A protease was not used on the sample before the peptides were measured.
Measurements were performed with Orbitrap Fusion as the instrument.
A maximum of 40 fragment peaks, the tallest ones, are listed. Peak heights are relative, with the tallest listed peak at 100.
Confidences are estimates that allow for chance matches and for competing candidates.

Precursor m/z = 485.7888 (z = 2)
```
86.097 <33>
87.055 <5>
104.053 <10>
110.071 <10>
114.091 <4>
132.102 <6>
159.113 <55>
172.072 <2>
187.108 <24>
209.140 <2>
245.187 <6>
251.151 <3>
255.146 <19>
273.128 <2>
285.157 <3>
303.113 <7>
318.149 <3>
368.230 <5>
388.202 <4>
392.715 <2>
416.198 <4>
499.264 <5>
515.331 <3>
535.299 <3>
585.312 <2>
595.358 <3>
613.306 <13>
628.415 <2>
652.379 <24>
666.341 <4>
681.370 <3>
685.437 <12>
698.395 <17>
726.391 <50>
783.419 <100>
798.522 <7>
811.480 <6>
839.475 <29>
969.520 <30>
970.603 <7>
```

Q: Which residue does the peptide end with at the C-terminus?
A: L/I = leucine or isoleucine.

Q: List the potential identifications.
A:
1. RLNDGGLLL, 99%

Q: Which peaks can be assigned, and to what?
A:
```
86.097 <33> [imm L/I]
87.055 <5> [imm N]
104.053 <10> [unknown]
110.071 <10> [unknown]
114.091 <4> [y(1)-H2O+]
132.102 <6> [y(1)+]
159.113 <55> [unknown]
172.072 <2> [unknown]
187.108 <24> [unknown]
209.140 <2> [unknown]
245.187 <6> [y(2)+]
251.151 <3> [unknown]
255.146 <19> [unknown]
273.128 <2> [unknown]
285.157 <3> [unknown]
303.113 <7> [unknown]
318.149 <3> [unknown]
368.230 <5> [unknown]
388.202 <4> [unknown]
392.715 <2> [unknown]
416.198 <4> [unknown]
499.264 <5> [b(4)+]
515.331 <3> [unknown]
535.299 <3> [unknown]
585.312 <2> [a(6)+]
595.358 <3> [unknown]
613.306 <13> [b(6)+]
628.415 <2> [unknown]
652.379 <24> [unknown]
666.341 <4> [unknown]
681.370 <3> [unknown]
685.437 <12> [unknown]
698.395 <17> [a(7)+]
726.391 <50> [b(7)+]
783.419 <100> [unknown]
798.522 <7> [unknown]
811.480 <6> [a(8)+]
839.475 <29> [b(8)+]
969.520 <30> [unknown]
970.603 <7> [unknown]
```
Likely co-fragmented peptide: SVMGNIIHV/2 at m/z 485.26, with 187.108 [b(2)+]; 255.146 [y(2)+]; 318.149 [b(3)+]; 368.230 [y(3)+]; 595.358 [y(5)+]; 652.379 [y(6)+]; 783.419 [y(7)+]